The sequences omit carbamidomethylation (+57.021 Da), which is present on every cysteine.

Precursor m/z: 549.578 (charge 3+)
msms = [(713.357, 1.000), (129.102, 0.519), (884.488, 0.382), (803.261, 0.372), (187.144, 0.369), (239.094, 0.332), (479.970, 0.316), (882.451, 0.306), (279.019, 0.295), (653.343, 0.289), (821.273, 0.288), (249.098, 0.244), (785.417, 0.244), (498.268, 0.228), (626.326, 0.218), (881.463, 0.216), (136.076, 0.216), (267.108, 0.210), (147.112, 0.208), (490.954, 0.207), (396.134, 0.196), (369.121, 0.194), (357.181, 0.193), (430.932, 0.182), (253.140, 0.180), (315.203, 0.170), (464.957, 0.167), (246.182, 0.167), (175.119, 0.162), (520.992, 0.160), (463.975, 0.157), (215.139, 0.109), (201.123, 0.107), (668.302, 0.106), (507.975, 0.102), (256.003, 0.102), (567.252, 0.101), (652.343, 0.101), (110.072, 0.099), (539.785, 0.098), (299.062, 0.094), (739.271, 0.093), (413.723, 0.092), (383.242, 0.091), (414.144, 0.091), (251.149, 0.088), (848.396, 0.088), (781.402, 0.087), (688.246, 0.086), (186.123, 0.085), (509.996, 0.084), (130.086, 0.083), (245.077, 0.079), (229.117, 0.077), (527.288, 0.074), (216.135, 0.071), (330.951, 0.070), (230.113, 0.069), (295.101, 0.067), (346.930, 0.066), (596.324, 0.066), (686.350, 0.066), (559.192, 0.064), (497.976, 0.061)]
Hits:
1. EHM(ox)YEDISQDHVK	secure, 99%
Modifications: oxidation on M3 | Explained intensity: 42% | Precursor neutral mass: 1645.712 Da
Peak annotations: 110.072 [imm. H]; 129.102 [y1-H2O+]; 130.086 [y1-NH3+]; 136.076 [imm. Y]; 147.112 [y1+]; 246.182 [y2+]; 249.098 [b2-H2O+]; 267.108 [b2+]; 357.181 [y6++]; 383.242 [y3+]; 396.134 [b3-H2O+]; 413.723 [y7++]; 414.144 [b3+]; 498.268 [y4+]; 559.192 [b4-H2O+]; 626.326 [y5+]; 688.246 [b5-H2O+]; 713.357 [y6+]; 803.261 [b6-H2O+]; 821.273 [b6+]

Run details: Organism of origin: Homo sapiens. Fragmentation was carried out by HCD.